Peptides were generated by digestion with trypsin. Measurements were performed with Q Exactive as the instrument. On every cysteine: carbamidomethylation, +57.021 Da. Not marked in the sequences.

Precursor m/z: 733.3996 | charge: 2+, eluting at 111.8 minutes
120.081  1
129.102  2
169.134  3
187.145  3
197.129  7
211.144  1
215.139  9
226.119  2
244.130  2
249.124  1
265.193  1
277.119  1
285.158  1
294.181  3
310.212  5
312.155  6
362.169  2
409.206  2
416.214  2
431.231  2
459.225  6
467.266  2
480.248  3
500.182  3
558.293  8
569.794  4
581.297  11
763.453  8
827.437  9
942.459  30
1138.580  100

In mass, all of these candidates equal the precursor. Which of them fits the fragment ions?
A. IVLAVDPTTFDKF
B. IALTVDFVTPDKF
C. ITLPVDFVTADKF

Answer C: ITLPVDFVTADKF. b and y ions matched in the spectrum: 2 for A, 2 for B and 9 for C.

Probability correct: 99%
What each peak is:
immonium F 120.081
a2 187.145
b2-H2O 197.129
int. LP 211.144
b2 215.139
int. DK 244.130
y2 294.181
b3-H2O 310.212
int. PVD 312.155
int. VDF 362.169
y3 409.206
int. TADK 416.214
int. PVDF 459.225
y4 480.248
int. PVDFV 558.293
y10++ 569.794
y5 581.297
y7 827.437
y8 942.459
y10 1138.580